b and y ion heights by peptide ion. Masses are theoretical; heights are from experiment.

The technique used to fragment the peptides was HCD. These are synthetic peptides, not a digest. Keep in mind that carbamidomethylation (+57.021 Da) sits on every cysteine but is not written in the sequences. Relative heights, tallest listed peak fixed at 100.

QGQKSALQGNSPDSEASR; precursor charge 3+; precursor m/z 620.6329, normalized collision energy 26
[175.119,2] [y1]
[186.087,3] [b2]
[262.151,2] [y2]
[314.146,3] [b3]
[333.188,6] [y3]
[357.201,2] [b7(2+)]
[381.175,61] [y7(2+)]
[421.230,9] [b8(2+)]
[424.691,20] [y8(2+)]
[449.741,3] [b9(2+)]
[462.231,4] [y4]
[481.712,2] [y9(2+)]
[506.762,12] [b10(2+)]
[510.223,4] [y10(2+)]
[549.263,13] [y5]
[550.278,32] [b11(2+)]
[574.252,7] [y11(2+)]
[600.310,5] [b6]
[630.794,3] [y12(2+)]
[664.290,12] [y6]
[713.394,11] [b7]
[761.342,100] [y7]
[773.876,3] [y15(2+)]
[837.906,3] [y16(2+)]
[841.453,6] [b8]
[848.374,26] [y8]
[866.416,4] [y17(2+)]
[898.474,4] [b9]
[962.417,9] [y9]
[1012.517,4] [b10]
[1019.439,25] [y10]
[1099.549,8] [b11]

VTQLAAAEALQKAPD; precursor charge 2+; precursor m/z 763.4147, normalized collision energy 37
[134.045,1] [y1]
[201.123,5] [b2]
[231.098,100] [y2]
[302.135,8] [y3]
[329.182,14] [b3]
[430.230,10] [y4]
[513.303,5] [b5]
[558.288,2] [y5]
[584.340,7] [b6]
[648.370,1] [b13(2+)]
[671.372,1] [y6]
[742.409,1] [y7]
[784.420,6] [b8]
[855.457,6] [b9]
[871.452,1] [y8]
[942.489,1] [y9]
[968.541,2] [b10]
[1013.526,1] [y10]
[1084.563,1] [y11]
[1096.600,1] [b11]
[1197.647,1] [y12]
[1295.732,4] [b13]

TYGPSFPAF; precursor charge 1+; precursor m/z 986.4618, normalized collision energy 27
[166.086,1] [y1]
[237.123,6] [y2]
[265.118,2] [b2]
[322.140,4] [b3]
[334.176,100] [y3]
[419.193,3] [b4]
[481.245,29] [y4]
[506.225,7] [b5]
[568.277,1] [y5]
[653.293,44] [b6]
[665.329,25] [y6]
[722.351,38] [y7]
[750.346,4] [b7]
[821.383,5] [b8]
[885.414,2] [y8]

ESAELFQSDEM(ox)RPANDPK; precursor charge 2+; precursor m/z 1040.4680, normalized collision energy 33
[147.113,8] [y1]
[217.082,1] [b2]
[244.166,100] [y2]
[288.119,6] [b3]
[359.193,1] [y3]
[417.162,11] [b4]
[473.235,1] [y4]
[530.246,5] [b5]
[641.325,5] [y6]
[677.314,3] [b6]
[702.315,1] [y12(2+)]
[775.849,1] [y13(2+)]
[797.426,2] [y7]
[832.391,1] [y14(2+)]
[944.462,2] [y8]
[1073.504,3] [y9]
[1188.531,1] [y10]
[1275.563,4] [y11]
[1403.622,2] [y12]
[1550.690,2] [y13]
[1836.771,2] [b16]

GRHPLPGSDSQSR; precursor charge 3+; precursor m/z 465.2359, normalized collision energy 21
[214.130,1] [b2]
[224.624,1] [b4(2+)]
[281.166,18] [b5(2+)]
[329.693,2] [b6(2+)]
[340.154,1] [y6(2+)]
[351.189,4] [b3]
[358.204,1] [b7(2+)]
[401.720,1] [b8(2+)]
[417.191,100] [y8(2+)]
[448.242,1] [b4]
[459.233,2] [b9(2+)]
[477.242,2] [y4]
[522.259,1] [y10(2+)]
[561.326,45] [b5]
[592.269,1] [y5]
[679.301,2] [y6]
[736.322,5] [y7]
[833.375,24] [y8]